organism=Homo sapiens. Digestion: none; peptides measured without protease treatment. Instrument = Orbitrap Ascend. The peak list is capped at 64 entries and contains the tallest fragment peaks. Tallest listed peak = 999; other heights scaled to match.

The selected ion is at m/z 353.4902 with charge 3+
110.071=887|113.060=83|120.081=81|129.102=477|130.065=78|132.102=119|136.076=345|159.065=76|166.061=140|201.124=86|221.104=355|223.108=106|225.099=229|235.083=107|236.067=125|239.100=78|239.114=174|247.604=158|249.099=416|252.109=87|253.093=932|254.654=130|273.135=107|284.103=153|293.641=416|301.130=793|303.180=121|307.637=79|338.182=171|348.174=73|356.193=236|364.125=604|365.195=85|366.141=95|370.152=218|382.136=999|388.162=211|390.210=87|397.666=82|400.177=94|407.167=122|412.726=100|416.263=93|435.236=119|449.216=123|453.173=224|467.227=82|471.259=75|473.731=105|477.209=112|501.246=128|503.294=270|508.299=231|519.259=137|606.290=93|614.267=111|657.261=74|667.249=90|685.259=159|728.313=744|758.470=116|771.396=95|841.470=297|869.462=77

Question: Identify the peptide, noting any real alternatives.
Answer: DHEASYHSL (high, 99%)

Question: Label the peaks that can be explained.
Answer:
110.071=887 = imm H|113.060=83 = unassigned|120.081=81 = unassigned|129.102=477 = unassigned|130.065=78 = unassigned|132.102=119 = y1|136.076=345 = imm Y|159.065=76 = unassigned|166.061=140 = unassigned|201.124=86 = y2-18|221.104=355 = unassigned|223.108=106 = unassigned|225.099=229 = a2|235.083=107 = b2-18|236.067=125 = unassigned|239.100=78 = unassigned|239.114=174 = unassigned|247.604=158 = unassigned|249.099=416 = unassigned|252.109=87 = unassigned|253.093=932 = b2|254.654=130 = unassigned|273.135=107 = unassigned|284.103=153 = unassigned|293.641=416 = unassigned|301.130=793 = unassigned|303.180=121 = unassigned|307.637=79 = unassigned|338.182=171 = y3-18|348.174=73 = unassigned|356.193=236 = y3|364.125=604 = b3-18|365.195=85 = unassigned|366.141=95 = unassigned|370.152=218 = int SYH-18|382.136=999 = b3|388.162=211 = int SYH|390.210=87 = unassigned|397.666=82 = unassigned|400.177=94 = unassigned|407.167=122 = unassigned|412.726=100 = unassigned|416.263=93 = unassigned|435.236=119 = unassigned|449.216=123 = unassigned|453.173=224 = b4|467.227=82 = unassigned|471.259=75 = unassigned|473.731=105 = unassigned|477.209=112 = unassigned|501.246=128 = y4-18|503.294=270 = unassigned|508.299=231 = unassigned|519.259=137 = y4|606.290=93 = y5|614.267=111 = unassigned|657.261=74 = unassigned|667.249=90 = unassigned|685.259=159 = b6-18|728.313=744 = unassigned|758.470=116 = unassigned|771.396=95 = unassigned|841.470=297 = unassigned|869.462=77 = unassigned

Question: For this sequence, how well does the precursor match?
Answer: m/z calculated: 353.4894. Resulting error: +2.2 ppm.